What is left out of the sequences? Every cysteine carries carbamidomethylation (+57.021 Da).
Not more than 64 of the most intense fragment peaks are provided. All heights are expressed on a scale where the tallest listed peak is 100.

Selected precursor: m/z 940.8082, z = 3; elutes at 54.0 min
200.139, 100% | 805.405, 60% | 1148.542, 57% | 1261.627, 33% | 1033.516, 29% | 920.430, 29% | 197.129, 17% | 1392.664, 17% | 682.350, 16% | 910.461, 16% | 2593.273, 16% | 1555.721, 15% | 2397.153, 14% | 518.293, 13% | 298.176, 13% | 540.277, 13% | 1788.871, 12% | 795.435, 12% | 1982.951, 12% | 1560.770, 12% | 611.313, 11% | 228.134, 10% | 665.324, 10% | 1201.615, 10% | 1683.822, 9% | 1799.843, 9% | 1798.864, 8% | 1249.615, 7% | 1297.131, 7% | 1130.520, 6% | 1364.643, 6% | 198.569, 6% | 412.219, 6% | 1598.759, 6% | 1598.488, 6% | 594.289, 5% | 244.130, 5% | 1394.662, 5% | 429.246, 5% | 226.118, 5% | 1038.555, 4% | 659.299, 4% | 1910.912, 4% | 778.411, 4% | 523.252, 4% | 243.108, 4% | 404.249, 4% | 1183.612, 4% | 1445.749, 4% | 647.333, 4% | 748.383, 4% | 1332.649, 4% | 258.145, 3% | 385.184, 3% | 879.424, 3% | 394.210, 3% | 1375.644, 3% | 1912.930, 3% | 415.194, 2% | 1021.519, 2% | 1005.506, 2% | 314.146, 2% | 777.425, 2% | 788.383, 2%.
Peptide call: NIPVTNQAAIDKYMIDLDGTENKEK
Probability: 99%
Alternative assignments: none found
Monoisotopic mass: 2819.4011 Da | Precursor mass error: +0.6 ppm | Share of listed intensity explained: 73% | Bonds covered: 16 of 24 | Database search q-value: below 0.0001 | Protein match: Enolase (ENO, Q27877) | Species: Schistosoma mansoni | Stretches of unproven order: N1-I2, P3-V4, T5-A8, A9-I10, K23-K25
Fragment assignments:
404.249,y3
518.293,y4
647.333,y5
748.383,y6
805.405,y7
920.430,y8
1033.516,y9
1148.542,y10
1261.627,y11
1392.664,y12
1555.721,y13
1683.822,y14
1798.864,y15
1982.951,y17
2397.153,y21
2593.273,y23
1297.131,y23²⁺
228.134,b2
258.145,y2-H2O
788.383,y7-NH3
1130.520,y10-H2O
1375.644,y12-NH3
200.139,a2
197.129,PV internal
243.108,NQ internal
244.130,DK internal
298.176,PVT internal
314.146,NQA internal
385.184,NQAA internal
412.219,PVTN internal
415.194,TNQA internal
540.277,PVTNQ internal
611.313,PVTNQA internal

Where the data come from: Source species: Schistosoma mansoni. Experimental condition: material: esophageal fragment; time: adult, 45 days after mouse infection. Protein digestion was performed with trypsin.